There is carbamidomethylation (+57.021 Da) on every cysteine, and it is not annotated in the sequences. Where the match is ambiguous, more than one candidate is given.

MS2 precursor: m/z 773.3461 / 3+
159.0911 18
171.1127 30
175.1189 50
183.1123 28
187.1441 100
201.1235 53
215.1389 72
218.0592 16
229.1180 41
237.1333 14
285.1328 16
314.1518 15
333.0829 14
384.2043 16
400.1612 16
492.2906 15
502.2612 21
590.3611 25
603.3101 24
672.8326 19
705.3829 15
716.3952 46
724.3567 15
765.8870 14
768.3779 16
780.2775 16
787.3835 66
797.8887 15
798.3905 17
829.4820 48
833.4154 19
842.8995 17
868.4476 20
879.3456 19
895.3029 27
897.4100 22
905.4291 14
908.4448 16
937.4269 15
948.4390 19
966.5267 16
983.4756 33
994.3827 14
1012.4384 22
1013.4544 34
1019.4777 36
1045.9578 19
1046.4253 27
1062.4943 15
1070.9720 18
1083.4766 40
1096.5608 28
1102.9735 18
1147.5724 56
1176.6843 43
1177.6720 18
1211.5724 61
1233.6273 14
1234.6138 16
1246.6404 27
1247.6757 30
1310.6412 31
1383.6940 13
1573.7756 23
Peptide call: IDGCYDFHVKADEM(ox)ELGFR
P(correct): 99%
Modifications: oxidation on M14
Elemental formula: C101H148N26O33S2
Error: +0.9 ppm
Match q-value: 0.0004
From protein: Alpha-2-macroglobulin (DPMN_107739, A0A9D4K7I7)
Protein positions: 317-335
Protein's organism: Dreissena polymorpha
Order taken from the database: G3-D6, M14-E15, L16-F18
Assigned peaks:
y10 1211.57
y10-64 1147.57
a2 201.12
y1 175.12
b2 229.12
y9 1083.48
y9-64 1019.48
y11 1310.64
y11-64 1246.64
y8 1012.44
y7 897.41
y7-64 833.42
y8-64 948.44
y18^2+ 1102.97
y18-64^2+ 1070.97
y13^2+ isotope 798.39
int. DFH 400.16
y6 768.38
int. FHV 384.20
y13^2+ 797.89
y4 492.29
y12^2+ 724.36
y13-64^2+ 765.89
y12-64 1383.69

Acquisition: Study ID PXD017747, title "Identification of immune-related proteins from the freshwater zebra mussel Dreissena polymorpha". The sample analysed here came from Dreissena polymorpha. Proteins were cut into peptides with trypsin. Analysis was carried out on Q Exactive HF.